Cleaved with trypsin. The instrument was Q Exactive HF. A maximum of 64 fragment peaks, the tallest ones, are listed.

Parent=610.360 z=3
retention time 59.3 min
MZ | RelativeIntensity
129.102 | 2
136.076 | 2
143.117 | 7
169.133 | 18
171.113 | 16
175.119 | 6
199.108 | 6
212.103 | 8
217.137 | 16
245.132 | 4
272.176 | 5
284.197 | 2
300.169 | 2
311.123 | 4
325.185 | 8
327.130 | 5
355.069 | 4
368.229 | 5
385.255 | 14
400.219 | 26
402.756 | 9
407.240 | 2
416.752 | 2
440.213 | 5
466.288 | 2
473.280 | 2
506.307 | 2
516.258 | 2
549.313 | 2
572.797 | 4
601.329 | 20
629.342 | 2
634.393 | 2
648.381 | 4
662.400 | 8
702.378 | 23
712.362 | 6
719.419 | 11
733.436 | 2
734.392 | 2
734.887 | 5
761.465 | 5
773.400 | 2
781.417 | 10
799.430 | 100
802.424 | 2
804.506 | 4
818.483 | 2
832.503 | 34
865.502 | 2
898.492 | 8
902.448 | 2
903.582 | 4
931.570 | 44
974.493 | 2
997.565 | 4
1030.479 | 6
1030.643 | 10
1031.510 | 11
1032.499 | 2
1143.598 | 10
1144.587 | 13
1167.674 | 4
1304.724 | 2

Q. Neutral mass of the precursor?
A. Computed: 1828.058 Da. Method: (m/z − 1.00728) × 3.

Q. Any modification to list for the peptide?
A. Modifications to report: none.

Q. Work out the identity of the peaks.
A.
- 175.12: y1
- 385.26: y3
- 601.33: y5
- 702.38: y6
- 799.43: y7
- 400.22: y7^2+
- 898.49: y8
- 997.57: y9
- 1167.67: y11
- 1304.72: y12
- 865.50: y16^2+
- 171.11: b2
- 284.20: b3
- 662.40: b6
- 719.42: b7
- 832.50: b8
- 416.75: b8^2+
- 931.57: b9
- 466.29: b9^2+
- 1030.64: b10
- 368.23: y3-17
- 781.42: y7-18
- 143.12: a2
- 804.51: a8
- 903.58: a9
- 199.11: int. PT
- 407.24: int. HGLV

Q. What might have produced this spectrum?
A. VAIIQHGLVVPTSEPIR (99%)

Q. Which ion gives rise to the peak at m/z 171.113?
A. Ion b2 is the peak at m/z 171.113: the first 2 residues (VA), charge 1+.